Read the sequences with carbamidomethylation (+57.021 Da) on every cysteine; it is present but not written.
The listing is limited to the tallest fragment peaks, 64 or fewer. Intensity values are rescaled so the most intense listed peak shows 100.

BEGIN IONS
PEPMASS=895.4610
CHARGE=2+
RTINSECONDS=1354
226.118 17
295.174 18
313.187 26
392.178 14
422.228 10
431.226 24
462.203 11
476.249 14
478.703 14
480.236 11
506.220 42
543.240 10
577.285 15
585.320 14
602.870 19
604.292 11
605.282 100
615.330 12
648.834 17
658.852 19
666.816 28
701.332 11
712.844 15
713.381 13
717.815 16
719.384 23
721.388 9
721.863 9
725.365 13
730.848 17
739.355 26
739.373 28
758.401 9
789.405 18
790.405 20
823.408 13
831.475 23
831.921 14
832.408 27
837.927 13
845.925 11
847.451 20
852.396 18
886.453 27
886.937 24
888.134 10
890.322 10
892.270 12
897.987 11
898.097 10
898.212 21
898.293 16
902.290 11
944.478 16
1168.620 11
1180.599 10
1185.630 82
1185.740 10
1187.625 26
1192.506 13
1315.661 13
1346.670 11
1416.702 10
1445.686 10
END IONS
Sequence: VNVYEPQLQHHVAQK - very strong, 99%
Modifications: none
Molecular formula: C80H124N24O23
Monoisotopic mass: 1788.9271 Da
Mass error: -11.0 ppm
Intensity explained: 41%
Backbone bonds with an ion: 7 of 14
Observed mass: 1788.907 Da
Termini: one end was not made by the enzyme
Explained peaks:
- b3-H2O, 295.174
- b3, 313.187
- int(VYE), 392.178
- b4, 476.249
- int(NVYE), 506.220
- b5, 605.282
- y11-H2O++, 648.834
- y6, 719.384
- y12-NH3++, 730.848
- y12++, 739.373
- b13++, 758.401
- y14++, 845.925
- y7, 847.451
- precursor-H2O++, 886.453
- precursor-NH3++, 886.937
- y10-NH3, 1168.620
- y10, 1185.630

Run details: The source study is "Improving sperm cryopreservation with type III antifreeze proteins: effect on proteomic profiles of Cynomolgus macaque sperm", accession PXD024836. The sample: organism: Macaca fascicularis; material: sperm. Proteolysis was carried out with trypsin. These spectra were measured on timsTOF Pro.